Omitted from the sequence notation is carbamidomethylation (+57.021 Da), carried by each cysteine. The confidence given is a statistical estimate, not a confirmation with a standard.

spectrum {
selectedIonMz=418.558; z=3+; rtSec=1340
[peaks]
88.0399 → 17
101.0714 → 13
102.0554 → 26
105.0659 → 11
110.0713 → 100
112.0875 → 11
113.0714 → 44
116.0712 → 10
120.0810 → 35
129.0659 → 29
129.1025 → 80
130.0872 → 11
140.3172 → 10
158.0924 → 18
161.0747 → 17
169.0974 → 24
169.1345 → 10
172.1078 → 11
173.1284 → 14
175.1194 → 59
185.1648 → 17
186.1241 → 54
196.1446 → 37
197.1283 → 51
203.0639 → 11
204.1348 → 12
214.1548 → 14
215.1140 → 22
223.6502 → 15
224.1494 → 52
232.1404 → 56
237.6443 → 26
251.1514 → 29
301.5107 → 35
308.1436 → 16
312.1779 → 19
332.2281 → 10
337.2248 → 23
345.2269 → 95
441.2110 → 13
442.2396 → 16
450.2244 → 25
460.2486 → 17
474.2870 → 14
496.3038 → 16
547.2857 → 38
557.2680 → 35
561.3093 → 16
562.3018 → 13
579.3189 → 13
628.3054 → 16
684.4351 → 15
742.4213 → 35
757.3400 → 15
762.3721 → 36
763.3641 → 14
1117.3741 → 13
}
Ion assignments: 175.1194 [y1] | 232.1404 [y2] | 345.2269 [y3] | 460.2486 [y4] | 547.2857 [y5] | 762.3721 [y7] | 450.2244 [y8^2+] | 579.3189 [b5] | 158.0924 [y1-NH3] | 215.1140 [y2-NH3] | 442.2396 [y4-H2O] | 441.2110 [y8-H2O^2+] | 337.2248 [b3-H2O] | 474.2870 [b4-H2O] | 237.6443 [b4-H2O^2+] | 561.3093 [b5-H2O] | 562.3018 [b5-NH3] | 101.0714 [a1] | 214.1548 [a2] | 251.1514 [internal-IH] | 88.0399 [Imm-D] | 110.0713 [Imm-H] | 112.0875 [Imm-R-NH3]
Call: QIIHSQSDIGR (very strong, 99%)
Formula: C52H88N18O18 | Theoretical neutral mass: 1252.6524 Da | Intensity explained: 45% | Protein match: Adenylyltransferase/sulfurtransferase MoeZ (moeZ, A0ABY6IB72) | Location: 83-93 | Organism: Streptomyces peucetius | Measured neutral mass: 1252.652 Da | Order taken from the database: Q1-I3

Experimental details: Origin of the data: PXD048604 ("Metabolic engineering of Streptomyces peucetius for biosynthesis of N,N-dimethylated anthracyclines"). Organism(s): Streptomyces peucetius subsp. caesius. For digestion, trypsin was used. Recorded with HCD fragmentation (instrument: Q Exactive HF).